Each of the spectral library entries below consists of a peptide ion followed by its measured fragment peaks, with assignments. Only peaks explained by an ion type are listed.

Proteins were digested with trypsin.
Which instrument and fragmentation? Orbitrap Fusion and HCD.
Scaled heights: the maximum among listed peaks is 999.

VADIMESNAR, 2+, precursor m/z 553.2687
143.118 : 425 [a2]
171.113 : 258 [b2]
286.141 : 590 [b3]
576.275 : 547 [y5]
707.311 : 999 [y6]
820.399 : 354 [y7]
935.428 : 837 [y8]
1006.459 : 277 [y9]
Conf.: almost certain

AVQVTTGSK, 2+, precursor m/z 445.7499
129.102 : 88 [y1-18]
143.118 : 999 [a2]
171.113 : 307 [b2]
228.135 : 86 [internal VQ]
291.165 : 116 [y3]
299.171 : 124 [b3]
351.693 : 215 [y7-18^2]
392.213 : 168 [y4]
493.261 : 293 [y5]
592.330 : 271 [y6]
702.379 : 78 [y7-18]
703.360 : 346 [y7-17]
720.388 : 484 [y7]
Conf.: almost certain